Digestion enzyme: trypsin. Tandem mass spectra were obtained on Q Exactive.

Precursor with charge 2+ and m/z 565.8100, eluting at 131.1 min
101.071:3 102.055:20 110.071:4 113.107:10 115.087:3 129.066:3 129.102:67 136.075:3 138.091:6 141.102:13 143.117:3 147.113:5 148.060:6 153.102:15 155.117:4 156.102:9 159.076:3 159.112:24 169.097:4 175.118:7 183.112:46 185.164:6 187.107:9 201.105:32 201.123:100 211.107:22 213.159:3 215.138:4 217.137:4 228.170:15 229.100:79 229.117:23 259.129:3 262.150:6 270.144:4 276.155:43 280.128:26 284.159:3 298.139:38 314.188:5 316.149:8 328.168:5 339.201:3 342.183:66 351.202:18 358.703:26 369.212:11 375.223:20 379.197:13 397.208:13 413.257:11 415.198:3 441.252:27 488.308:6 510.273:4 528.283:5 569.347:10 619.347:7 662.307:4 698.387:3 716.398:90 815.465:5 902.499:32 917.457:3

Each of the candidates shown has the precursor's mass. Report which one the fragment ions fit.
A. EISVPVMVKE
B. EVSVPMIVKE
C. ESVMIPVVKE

Choose B, EVSVPMIVKE. Per candidate, the matched b and y ions number 3 for A, 11 for B and 5 for C.

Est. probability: 0.99
Fragment annotation: 102.055 (a1) | 148.060 (y1) | 159.112 (internal VS-CO) | 169.097 (internal VS-H2O) | 185.164 (internal IV-CO) | 187.107 (internal VS) | 201.105 (internal PM-CO) | 201.123 (a2) | 211.107 (b2-H2O) | 213.159 (internal IV) | 228.170 (internal VK) | 229.100 (internal PM) | 229.117 (b2) | 259.129 (y2-NH3) | 276.155 (y2) | 284.159 (internal SVP) | 298.139 (b3-H2O) | 316.149 (b3) | 328.168 (internal VPM) | 342.183 (internal PMI) | 358.703 (y6(2+)) | 375.223 (y3) | 397.208 (b4-H2O) | 415.198 (internal SVPM) | 441.252 (internal VPMI) | 488.308 (y4) | 569.347 (internal PMIVK) | 619.347 (y5) | 698.387 (y6-H2O) | 716.398 (y6) | 815.465 (y7) | 902.499 (y8)